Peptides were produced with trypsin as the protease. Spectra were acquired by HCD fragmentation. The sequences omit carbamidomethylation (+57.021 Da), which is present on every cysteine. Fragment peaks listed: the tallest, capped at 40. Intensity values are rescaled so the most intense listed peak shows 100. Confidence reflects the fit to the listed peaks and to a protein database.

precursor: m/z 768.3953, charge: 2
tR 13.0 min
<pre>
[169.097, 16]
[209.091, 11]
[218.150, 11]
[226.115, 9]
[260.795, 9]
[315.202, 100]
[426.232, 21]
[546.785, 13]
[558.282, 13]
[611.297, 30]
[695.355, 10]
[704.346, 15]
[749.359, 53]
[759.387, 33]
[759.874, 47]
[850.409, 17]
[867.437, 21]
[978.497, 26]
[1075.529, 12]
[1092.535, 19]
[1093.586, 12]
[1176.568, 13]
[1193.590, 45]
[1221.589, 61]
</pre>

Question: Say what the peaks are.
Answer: {"y2": 218.150, "y3": 315.202, "y5": 558.282, "b7": 749.359, "b8": 850.409, "b9": 978.497, "b10": 1092.535, "b10++": 546.785, "b11": 1221.589, "b11++": 611.297, "b13++": 695.355, "y4-H2O": 426.232, "b10-NH3": 1075.529, "a11": 1193.590, "parent-H2O++": 759.387, "parent-NH3++": 759.874, "int. PA": 169.097}

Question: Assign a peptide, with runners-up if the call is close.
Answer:
1. RGYVASDTKNEPAK (99%)

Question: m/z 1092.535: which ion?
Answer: The peak at m/z 1092.535 belongs to b10, i.e. the first 10 residues (RGYVASDTKN), charge 1+.